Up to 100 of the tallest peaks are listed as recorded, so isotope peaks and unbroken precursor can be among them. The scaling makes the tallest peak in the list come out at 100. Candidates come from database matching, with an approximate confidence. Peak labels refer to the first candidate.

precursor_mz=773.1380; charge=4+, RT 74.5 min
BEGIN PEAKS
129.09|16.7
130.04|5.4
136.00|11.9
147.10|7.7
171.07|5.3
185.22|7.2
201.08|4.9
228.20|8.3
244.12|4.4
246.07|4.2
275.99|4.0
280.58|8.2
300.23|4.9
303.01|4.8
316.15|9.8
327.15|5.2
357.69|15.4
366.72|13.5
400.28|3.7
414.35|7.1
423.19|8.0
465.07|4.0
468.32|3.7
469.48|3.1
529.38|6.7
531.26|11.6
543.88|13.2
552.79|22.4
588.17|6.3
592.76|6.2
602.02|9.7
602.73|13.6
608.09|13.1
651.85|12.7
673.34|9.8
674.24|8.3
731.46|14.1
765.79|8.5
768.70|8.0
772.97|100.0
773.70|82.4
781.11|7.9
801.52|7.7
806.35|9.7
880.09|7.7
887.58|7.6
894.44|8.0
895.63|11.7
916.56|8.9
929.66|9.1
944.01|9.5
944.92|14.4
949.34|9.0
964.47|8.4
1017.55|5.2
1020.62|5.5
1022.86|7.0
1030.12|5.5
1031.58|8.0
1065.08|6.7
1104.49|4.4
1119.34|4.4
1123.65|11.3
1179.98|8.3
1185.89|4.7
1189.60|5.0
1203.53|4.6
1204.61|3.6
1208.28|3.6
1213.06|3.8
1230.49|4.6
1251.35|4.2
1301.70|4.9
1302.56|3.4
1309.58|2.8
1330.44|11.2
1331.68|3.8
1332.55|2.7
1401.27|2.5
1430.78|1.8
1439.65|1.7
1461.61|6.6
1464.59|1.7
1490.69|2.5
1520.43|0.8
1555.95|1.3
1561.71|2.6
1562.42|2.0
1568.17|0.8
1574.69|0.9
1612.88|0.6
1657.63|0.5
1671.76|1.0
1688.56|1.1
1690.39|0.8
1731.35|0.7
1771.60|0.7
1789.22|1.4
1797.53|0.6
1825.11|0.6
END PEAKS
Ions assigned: y1-H2O (129.09); y1 (147.10); b5^2+ (280.58); y2 (303.01); b6^2+ (316.15); b7^2+ (366.72); b4 or b8^2+ (423.19); y4 (531.26); b16^3+ or b11-H2O^2+ (543.88); b11^2+ (552.79); b13^2+ (651.85); y13^2+ (731.46); b15^2+ (765.79); p-H2O^4+ (768.70); y14^2+ (781.11); b16-NH3^2+ or b16-H2O^2+ (806.35); y16^2+ (894.44); y17^2+ (944.01); b20^2+ (1030.12); y9 (1031.58); b11 (1104.49); y22^2+ (1179.98); b12 (1203.53); b12 isotope (1204.61); y23^2+ (1230.49); y12 (1330.44); y13 (1461.61); y15-NH3 (1671.76); y15 (1688.56)
Candidate peptides: {"HVDAHATLSDGVVVQVMGELSNNGQPMRK": "almost certain, 99%"}
Monoisotopic mass: 3088.5182 Da; Mass error: +1.5 ppm; Share of listed intensity explained: 32%; Order not shown by the fragments: H1-H5, L8-G11, G18-L20, S21-Q25, P26-M27

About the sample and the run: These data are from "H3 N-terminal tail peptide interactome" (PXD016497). The sample was sourced from Xenopus laevis. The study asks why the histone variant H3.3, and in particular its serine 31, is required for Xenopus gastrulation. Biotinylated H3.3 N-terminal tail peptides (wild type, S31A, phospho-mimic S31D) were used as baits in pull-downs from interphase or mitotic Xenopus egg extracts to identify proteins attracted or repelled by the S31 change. Sample conditions: material: egg extract; extract: biotinylated H3.3 N-terminal tail peptide pull-down, streptavidin beads. Digest: trypsin. Acquired on Orbitrap Fusion with HCD. Expect fragment mass errors of up to 0.5 m/z.